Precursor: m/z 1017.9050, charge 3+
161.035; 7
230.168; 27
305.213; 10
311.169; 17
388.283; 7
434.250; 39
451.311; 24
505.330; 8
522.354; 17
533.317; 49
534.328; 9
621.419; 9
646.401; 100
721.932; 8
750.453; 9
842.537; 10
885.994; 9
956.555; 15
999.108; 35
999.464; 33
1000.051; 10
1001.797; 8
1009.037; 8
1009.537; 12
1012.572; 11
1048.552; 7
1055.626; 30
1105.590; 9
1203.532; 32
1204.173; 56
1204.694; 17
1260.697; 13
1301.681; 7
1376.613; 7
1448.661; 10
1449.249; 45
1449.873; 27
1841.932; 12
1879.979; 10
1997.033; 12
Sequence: [TMTpro]-EVIPVNVPEAQEEMK[TMTpro]EVAK[TMTpro]
Certainty: 99%
Formula: C117[13C]21H230N26[15N]6O41S | Intensity explained: 49% | Bond coverage: 12 of 18 | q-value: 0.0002 | Protein's organism: Homo sapiens | Observed mass: 3050.693 Da | Order taken from the database: P4-V5, P8-E9, A10-E12, E13-K15
Identified fragments:
161.035; 7 <?>
230.168; 27 <?>
305.213; 10 <intact tag>
311.169; 17 <internal-PVN>
388.283; 7 <?>
434.250; 39 <b1>
451.311; 24 <y1>
505.330; 8 <a2>
522.354; 17 <y2>
533.317; 49 <b2>
534.328; 9 <?>
621.419; 9 <y3>
646.401; 100 <b3>
721.932; 8 <y7^2>
750.453; 9 <y4>
842.537; 10 <b5>
885.994; 9 <y10^2>
956.555; 15 <b6>
999.108; 35 <?>
999.464; 33 <?>
1000.051; 10 <?>
1001.797; 8 <?>
1009.037; 8 <?>
1009.537; 12 <?>
1012.572; 11 <?>
1048.552; 7 <y13^2>
1055.626; 30 <b7>
1105.590; 9 <y14^2>
1203.532; 32 <?>
1204.173; 56 <?>
1204.694; 17 <?>
1260.697; 13 <?>
1301.681; 7 <?>
1376.613; 7 <?>
1448.661; 10 <?>
1449.249; 45 <?>
1449.873; 27 <?>
1841.932; 12 <?>
1879.979; 10 <?>
1997.033; 12 <y12>

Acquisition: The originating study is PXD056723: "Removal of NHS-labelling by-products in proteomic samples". The study's record names Homo sapiens and Bos taurus. Experimental condition: strain: Expi293; material: cell line tryptic peptides; treatment: Tris quench. The proteins were cleaved with trypsin. Instrument and fragmentation method: Orbitrap Ascend, HCD.